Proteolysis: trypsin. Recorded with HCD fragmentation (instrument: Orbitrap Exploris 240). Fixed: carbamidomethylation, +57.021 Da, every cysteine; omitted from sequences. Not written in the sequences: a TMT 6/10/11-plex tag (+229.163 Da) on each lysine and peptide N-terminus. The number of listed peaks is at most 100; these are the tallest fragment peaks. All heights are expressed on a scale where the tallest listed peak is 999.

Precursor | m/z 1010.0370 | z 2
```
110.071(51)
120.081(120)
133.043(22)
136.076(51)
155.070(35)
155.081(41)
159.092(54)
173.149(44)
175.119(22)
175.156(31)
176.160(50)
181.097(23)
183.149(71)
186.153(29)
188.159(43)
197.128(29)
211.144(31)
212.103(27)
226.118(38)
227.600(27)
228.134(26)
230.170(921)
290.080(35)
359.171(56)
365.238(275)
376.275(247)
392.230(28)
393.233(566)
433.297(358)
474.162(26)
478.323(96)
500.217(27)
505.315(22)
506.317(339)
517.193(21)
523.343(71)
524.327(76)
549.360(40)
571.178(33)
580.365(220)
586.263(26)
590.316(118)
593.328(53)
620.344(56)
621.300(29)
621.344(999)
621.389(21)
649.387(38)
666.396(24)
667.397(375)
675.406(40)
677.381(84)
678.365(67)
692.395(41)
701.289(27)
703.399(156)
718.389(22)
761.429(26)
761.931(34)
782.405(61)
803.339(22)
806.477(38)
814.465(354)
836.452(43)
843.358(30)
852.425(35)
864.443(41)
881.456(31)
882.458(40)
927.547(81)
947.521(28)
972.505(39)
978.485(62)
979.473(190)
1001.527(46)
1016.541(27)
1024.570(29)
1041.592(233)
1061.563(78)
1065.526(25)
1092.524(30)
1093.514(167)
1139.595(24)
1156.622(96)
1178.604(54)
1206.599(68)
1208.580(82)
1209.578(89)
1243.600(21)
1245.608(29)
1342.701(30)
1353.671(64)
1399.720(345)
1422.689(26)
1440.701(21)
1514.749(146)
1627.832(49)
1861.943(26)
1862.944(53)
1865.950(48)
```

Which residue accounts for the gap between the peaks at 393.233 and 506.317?
For a gap of 113.084, the match is leucine or isoleucine (L/I), with residue mass 113.084.

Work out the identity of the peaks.
376.275 y(1) +K; 433.297 y(2) +G; 580.365 y(3) +F; 667.397 y(4) +S; 814.465 y(5) +F; 927.547 y(6) +I; 1041.592 y(7) +N; 1156.622 y(8) +D; 1342.701 y(9) +W; 1399.720 y(10) +G; 393.233 b(1) +Y; 506.317 b(2) +L; 677.381 b(4) +NG; 978.485 b(6) +WD; 1092.524 b(7) +N; 649.387 y(4)-H2O; 1024.570 y(7)-NH3; 1139.595 y(8)-NH3; 1422.689 b(10)-NH3; 365.238 a(1); 478.323 a(2); 1001.527 precursor-NH3++; 228.134 int LN; 120.081 F immonium; 136.076 Y immonium; 159.092 W immonium; 230.170 intact tag

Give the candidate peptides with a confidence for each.
1) YLNGWDNIFSFGK	confident